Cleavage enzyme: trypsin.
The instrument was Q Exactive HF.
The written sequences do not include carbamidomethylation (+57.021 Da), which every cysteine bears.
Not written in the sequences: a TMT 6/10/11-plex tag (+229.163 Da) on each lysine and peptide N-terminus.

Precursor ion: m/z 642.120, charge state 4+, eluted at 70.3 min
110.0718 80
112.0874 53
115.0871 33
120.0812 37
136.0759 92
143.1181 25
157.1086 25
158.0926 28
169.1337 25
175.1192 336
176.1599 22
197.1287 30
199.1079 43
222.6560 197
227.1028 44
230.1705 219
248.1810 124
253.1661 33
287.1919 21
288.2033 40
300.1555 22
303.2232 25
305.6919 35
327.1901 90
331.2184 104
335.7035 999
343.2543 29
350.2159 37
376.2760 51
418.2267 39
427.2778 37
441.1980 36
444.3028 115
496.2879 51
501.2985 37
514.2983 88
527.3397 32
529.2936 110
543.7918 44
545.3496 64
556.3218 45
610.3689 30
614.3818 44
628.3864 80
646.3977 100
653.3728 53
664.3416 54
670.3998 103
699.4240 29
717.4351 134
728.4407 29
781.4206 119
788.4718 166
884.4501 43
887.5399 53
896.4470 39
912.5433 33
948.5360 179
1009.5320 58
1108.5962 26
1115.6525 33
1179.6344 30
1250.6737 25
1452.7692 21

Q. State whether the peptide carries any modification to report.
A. No, nothing to report.

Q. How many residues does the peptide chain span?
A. Its length is 21 residues.

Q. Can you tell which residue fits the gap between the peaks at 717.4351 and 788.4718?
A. Between the peaks lies a gap of 71.0367, matching alanine (A), for which the residue mass is 71.0371.

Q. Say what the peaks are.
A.
- 175.12: y1 +R
- 222.66: y3++ +LR
- 670.40: y5 +PE
- 335.70: y5++
- 331.22: b1 +T
- 444.30: b2 +L
- 545.35: b3 +T
- 646.40: b4 +T
- 717.44: b5 +A
- 788.47: b6 +A
- 887.54: b7 +V
- 1115.65: b9 +LD
- 728.44: b12++ +ALR
- 948.54: b16++
- 157.11: y1-H2O
- 158.09: y1-NH3
- 427.28: y3-NH3
- 556.32: y4-NH3
- 653.37: y5-NH3
- 327.19: y5-NH3++
- 527.34: b3-H2O
- 628.39: b4-H2O
- 699.42: b5-H2O
- 303.22: a1
- 169.13: int. PV-CO
- 197.13: int. PV
- 199.11: int. PE-CO
- 227.10: int. PE
- 300.16: int. LDA
- 441.20: int. PVED
- 496.29: int. PELR
- 112.09: immonium R-NH3
- 230.17: whole tag

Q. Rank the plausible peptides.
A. TLTTAAVLDALRPVEDPELRR - firm, 99%

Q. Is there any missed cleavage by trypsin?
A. After R20; 1 in total.